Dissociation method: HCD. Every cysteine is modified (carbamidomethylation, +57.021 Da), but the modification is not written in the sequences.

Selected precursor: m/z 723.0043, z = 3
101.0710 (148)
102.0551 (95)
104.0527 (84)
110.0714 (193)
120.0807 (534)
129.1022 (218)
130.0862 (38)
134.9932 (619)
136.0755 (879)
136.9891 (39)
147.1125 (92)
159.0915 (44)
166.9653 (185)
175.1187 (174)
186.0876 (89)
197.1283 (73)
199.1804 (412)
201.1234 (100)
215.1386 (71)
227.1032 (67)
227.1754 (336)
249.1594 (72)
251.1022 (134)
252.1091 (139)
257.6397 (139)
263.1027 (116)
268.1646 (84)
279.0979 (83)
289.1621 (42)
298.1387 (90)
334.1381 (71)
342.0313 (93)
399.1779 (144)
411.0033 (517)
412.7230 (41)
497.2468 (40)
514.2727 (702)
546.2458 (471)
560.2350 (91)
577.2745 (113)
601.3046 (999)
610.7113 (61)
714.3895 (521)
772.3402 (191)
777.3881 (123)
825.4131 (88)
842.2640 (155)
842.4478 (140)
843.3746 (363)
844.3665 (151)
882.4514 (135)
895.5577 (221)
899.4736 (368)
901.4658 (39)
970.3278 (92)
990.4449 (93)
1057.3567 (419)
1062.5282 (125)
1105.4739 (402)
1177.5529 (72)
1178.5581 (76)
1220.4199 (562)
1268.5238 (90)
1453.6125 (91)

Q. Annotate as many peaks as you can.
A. 601.3046 = y5, 136.0755 = immonium Y, 514.2727 = y4, 120.0807 = immonium F, 714.3895 = y6, 546.2458 = b4, 1105.4739 = b9, 899.4736 = y8, 843.3746 = b7, 110.0714 = immonium H, 772.3402 = b6, 175.1187 = y1, 101.0710 = immonium Q, 399.1779 = b3, 842.4478 = y7, 257.6397 = y4 2+, 252.1091 = b2, 251.1022 = internal DY-CO, 1062.5282 = y9, 263.1027 = internal FD, 201.1234 = internal LS, 102.0551 = immonium E, 990.4449 = b8, 1453.6125 = b12, 560.2350 = internal PEAFD, 298.1387 = internal PEA, 186.0876 = internal GQ, 825.4131 = y7-NH3, 279.0979 = internal DY, 1178.5581 = y10 iso1, 1177.5529 = y10, 334.1381 = internal AFD, 227.1032 = internal PE, 289.1621 = y2, 412.7230 = y7-H2O 2+, 497.2468 = y4-NH3

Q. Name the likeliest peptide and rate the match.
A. HNFFPEAFDYGQLSPQNR
Chance of being right: 0.99

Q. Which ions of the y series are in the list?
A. y1, y2, y4, y5, y6, y7, y8, y9 and y10.

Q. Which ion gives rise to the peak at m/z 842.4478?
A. That peak, m/z 842.4478, is y7: the last 7 residues (QLSPQNR), charge 1+.